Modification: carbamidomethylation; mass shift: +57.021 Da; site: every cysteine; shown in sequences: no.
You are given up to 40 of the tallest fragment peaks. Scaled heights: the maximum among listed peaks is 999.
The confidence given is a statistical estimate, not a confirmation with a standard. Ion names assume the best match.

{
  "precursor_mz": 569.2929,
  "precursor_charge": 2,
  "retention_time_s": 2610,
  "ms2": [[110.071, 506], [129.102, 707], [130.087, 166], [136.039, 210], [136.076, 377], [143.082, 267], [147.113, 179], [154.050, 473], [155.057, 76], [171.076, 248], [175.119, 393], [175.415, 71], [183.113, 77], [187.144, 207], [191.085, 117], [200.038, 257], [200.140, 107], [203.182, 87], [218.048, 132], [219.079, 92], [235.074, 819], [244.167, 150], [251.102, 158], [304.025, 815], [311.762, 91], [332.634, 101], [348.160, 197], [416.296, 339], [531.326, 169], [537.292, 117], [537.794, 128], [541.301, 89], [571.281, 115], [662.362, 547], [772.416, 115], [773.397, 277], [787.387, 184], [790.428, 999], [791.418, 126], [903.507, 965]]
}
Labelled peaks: 175.119 y1 +R, 416.296 y3 +IK, 531.326 y4 +D, 662.362 y5 +M, 790.428 y6 +Q, 903.507 y7 +I, 235.074 b2 +SM[Oxidation], 348.160 b3 +I, 772.416 y6-H2O, 773.397 y6-NH3, 171.076 b2-CH4SO, 537.292 p-CH4SO^2, 537.794 p-CH4SO^2 isotope
Putative IDs:
1. SM[Oxidation]IQMDIKR | confident, 99%
PTMs: oxidation on M2
Formula: C46H84N14O15S2
Calculated monoisotopic mass: 1136.5682 Da
Matched intensity: 47%
Cleavages seen: 6 of 8
Protein: Flagellin (flaA_1, A0AAI8MLL7)
Precursor neutral mass: 1136.571 Da
Order not shown by the fragments: S1-M2, I7-K8

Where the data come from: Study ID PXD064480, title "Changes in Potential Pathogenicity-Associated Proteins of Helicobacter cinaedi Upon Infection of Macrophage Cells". This sample is of Helicobacter cinaedi CCUG 18818 = ATCC BAA-847 origin. Experimental condition: strain: ATCC BAA-847. The proteins were cleaved with trypsin. Acquired on Q Exactive HF.